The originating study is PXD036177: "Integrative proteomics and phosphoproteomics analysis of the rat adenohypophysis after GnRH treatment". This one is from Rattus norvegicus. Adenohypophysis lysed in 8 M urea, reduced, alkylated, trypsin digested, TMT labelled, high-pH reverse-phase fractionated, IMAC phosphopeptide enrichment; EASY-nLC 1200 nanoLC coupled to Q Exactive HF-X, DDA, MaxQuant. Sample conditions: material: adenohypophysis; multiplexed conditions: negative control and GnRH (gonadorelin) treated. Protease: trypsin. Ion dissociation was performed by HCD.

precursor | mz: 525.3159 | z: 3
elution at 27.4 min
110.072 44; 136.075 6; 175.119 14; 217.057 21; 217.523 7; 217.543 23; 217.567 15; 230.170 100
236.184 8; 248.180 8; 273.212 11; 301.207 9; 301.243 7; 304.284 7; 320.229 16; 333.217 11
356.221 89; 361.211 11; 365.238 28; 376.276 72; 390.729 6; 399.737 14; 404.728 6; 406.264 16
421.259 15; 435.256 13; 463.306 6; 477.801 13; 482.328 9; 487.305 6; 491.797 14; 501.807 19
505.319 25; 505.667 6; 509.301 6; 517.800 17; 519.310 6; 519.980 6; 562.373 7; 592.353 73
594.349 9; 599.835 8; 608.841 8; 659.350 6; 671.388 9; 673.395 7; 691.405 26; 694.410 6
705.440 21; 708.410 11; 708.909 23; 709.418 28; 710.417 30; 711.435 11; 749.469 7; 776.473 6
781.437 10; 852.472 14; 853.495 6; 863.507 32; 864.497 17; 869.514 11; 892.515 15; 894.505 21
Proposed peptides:
* [TMT6plex]-RLPDSALSEK[TMT6plex] [confident]
Elemental formula: C63[13C]8H122N16[15N]2O21
Monoisotopic mass: 1572.9241 Da
Error: +1.1 ppm
Cleavages seen: 6 of 9
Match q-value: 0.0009
Precursor neutral mass: 1572.926 Da
Residues the ladder does not order: R1-D4
Peak identities:
- cleaved tag, 230.170
- b4++, 356.221
- y1, 376.276
- b5-H2O++, 390.729
- b5++, 399.737
- b6++, 435.256
- b2-NH3, 482.328
- y2-H2O, 487.305
- b7++, 491.797
- y2, 505.319
- precursor-H2O+++, 519.310
- y3, 592.353
- b9++, 599.835
- b4-NH3, 694.410
- y4, 705.440
- b4, 711.435
- y5, 776.473
- b5-NH3, 781.437
- b6-NH3, 852.472
- y6, 863.507
- b6, 869.514